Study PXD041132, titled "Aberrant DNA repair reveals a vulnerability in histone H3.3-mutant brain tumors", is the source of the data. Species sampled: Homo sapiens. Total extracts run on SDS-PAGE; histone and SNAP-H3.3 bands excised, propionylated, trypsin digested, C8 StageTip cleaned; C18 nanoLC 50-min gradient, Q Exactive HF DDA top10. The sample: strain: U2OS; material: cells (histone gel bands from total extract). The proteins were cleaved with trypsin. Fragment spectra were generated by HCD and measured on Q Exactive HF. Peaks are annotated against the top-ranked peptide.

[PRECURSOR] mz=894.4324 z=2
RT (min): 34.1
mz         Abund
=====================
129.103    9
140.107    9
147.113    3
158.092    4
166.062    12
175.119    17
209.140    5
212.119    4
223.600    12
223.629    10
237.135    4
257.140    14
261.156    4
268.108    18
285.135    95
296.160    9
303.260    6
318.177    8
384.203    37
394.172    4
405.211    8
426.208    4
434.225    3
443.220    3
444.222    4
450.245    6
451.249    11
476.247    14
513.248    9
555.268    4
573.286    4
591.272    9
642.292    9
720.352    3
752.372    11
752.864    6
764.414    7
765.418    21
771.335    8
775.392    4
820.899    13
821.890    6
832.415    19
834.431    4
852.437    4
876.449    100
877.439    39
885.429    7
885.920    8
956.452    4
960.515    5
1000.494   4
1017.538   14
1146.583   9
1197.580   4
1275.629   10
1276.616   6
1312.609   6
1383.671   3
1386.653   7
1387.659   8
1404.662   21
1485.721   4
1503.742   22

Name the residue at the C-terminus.
That is lysine (K).

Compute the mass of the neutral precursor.
It is 1786.850 Da, since (m/z − 1.00728) × 2 gives that value.

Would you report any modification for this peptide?
Yes, it has propionylation on K10.

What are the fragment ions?
ion	m/z
b2	285.135
b3	384.203
y14	1503.742
y13	1404.662
y8	832.415
a2	257.140
y10	1017.538
y5	476.247
y15 2+	820.899
y14 2+	752.372
y12	1275.629
b4	513.248
b5	642.292
y6	591.272
y1-H2O	129.103
y11	1146.583
parent-NH3 2+	885.920
y3	318.177
y4	405.211
b6	771.335
y13-NH3	1387.659
y13-H2O	1386.653
parent-H2O 2+	885.429
b11	1312.609
internal HV-CO	209.140
y9	960.515
y2	261.156
internal HV	237.135
y14-H2O	1485.721
b10	1197.580
b8	956.452
y7	775.392
y10-NH3	1000.494
y1	147.113
b12	1383.671

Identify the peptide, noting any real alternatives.
FHVEEEGKGK(prop)DASGNK
Probability correct: 0.90
Alternative assignments: none in contention

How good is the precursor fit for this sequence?
The calculated m/z equals 894.4316; accordingly, the error equals +0.9 ppm.

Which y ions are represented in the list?
y1, y2, y3, y4, y5, y6, y7, y8, y9, y10, y11, y12, y13, y14 and y15.

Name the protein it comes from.
Phosphoglycerate kinase 1 (PGK1, P00558), residues 124 to 139.

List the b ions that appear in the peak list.
b2, b3, b4, b5, b6, b8, b10, b11 and b12.